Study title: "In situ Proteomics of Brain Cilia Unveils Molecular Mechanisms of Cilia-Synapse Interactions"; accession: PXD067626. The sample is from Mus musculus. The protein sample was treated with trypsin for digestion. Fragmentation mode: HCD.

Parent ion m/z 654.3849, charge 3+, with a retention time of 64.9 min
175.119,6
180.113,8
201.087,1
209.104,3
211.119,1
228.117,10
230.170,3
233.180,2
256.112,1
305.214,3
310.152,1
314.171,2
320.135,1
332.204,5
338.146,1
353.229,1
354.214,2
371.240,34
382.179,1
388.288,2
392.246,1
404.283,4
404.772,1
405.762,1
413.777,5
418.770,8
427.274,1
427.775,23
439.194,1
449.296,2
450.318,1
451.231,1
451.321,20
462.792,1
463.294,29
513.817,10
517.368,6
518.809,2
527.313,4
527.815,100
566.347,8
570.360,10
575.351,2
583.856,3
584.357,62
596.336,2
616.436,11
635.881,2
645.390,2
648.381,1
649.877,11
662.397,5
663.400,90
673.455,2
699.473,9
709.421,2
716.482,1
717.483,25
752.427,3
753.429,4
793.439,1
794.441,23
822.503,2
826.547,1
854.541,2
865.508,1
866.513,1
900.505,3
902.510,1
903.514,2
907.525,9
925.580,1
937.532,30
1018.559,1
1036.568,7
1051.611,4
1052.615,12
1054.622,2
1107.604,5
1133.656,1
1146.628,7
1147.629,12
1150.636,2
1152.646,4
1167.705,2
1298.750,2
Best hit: (tmtpro)-VLVTHAELMPDK(tmtpro) [99%]
PTMs: a TMTpro tag on the N-terminus and a TMTpro tag on K12
Precursor error: +0.8 ppm
Intensity explained: 69%
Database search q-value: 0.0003
Protein's organism: Mus musculus
Measured neutral mass: 1960.133 Da
Order taken from the database: none
Assigned peaks:
m/z 451.32: y1
m/z 566.35: y2
m/z 663.40: y3
m/z 332.20: y3++
m/z 794.44: y4
m/z 907.53: y5
m/z 1036.57: y6
m/z 1107.60: y7
m/z 404.28: b1
m/z 517.37: b2
m/z 616.44: b3
m/z 717.48: b4
m/z 854.54: b5
m/z 427.78: b5++
m/z 925.58: b6
m/z 463.29: b6++
m/z 1054.62: b7
m/z 527.82: b7++
m/z 1167.71: b8
m/z 584.36: b8++
m/z 1298.75: b9
m/z 649.88: b9++
m/z 645.39: y3-H2O
m/z 1018.56: y6-H2O
m/z 699.47: b4-H2O
m/z 418.77: b5-H2O++
m/z 518.81: b7-H2O++
m/z 575.35: b8-H2O++
m/z 826.55: a5
m/z 648.38: prec-H2O+++
m/z 201.09: int AE
m/z 209.10: int HA
m/z 310.15: int THA
m/z 314.17: int AEL
m/z 320.14: int HAE-H2O
m/z 338.15: int HAE
m/z 439.19: int THAE
m/z 451.23: int HAEL
m/z 305.21: cleaved tag